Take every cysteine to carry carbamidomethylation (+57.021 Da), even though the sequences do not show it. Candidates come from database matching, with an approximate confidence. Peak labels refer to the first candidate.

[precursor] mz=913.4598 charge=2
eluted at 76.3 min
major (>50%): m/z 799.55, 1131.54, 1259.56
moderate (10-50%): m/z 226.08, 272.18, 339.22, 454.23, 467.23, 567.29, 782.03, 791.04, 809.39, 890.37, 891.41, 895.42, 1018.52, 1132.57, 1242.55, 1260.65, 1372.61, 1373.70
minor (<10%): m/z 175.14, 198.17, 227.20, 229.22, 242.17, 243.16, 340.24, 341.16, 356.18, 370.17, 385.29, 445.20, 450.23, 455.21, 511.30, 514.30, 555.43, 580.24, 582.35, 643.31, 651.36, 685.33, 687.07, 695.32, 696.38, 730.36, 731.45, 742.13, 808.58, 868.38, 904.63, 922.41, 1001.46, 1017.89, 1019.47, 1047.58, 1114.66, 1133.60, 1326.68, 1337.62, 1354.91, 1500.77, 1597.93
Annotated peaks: 175.14 -> y1; 272.18 -> y2; 385.29 -> y3; 514.30 -> y4; 643.31 -> y5; 730.36 -> y6; 890.37 -> y7; 1018.52 -> y8; 1131.54 -> y9; 1259.56 -> y10; 1372.61 -> y11; 687.07 -> y11++; 1500.77 -> y12; 1597.93 -> y13; 799.55 -> y13++; 229.22 -> b2; 454.23 -> b4; 567.29 -> b5; 695.32 -> b6; 808.58 -> b7; 1001.46 -> y8-NH3; 1242.55 -> y10-NH3; 742.13 -> y12-H2O++; 904.63 -> precursor-H2O++; 455.21 -> b4 13C; 891.41 -> y7 13C; 1019.47 -> y8 13C; 1132.57 -> y9 13C; 1260.65 -> y10 13C; 1373.70 -> y11 13C
Sequences that fit:
- LDPQLQLQCSEEIPR, 99%
Modified residues: only the fixed ones
Formula: C77H128N22O27S
Mass error: +0.6 ppm
Share of listed intensity explained: 69%
Source protein: Golgi apparatus protein 1 (glg1a, A0A8M1PU45)
Residues: 971-985
Order not fixed by the main ion series: L1-D2

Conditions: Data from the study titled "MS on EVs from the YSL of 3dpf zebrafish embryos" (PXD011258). The sample is from Danio rerio. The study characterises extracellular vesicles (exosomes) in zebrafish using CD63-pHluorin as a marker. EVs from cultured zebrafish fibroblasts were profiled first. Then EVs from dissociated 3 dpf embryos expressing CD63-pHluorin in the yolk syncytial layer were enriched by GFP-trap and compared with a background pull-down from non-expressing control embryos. Experimental condition: material: extracellular vesicles. The protease used was trypsin. Instrument: LTQ Orbitrap; fragmentation: HCD. Fragment tolerance: 0.5 m/z.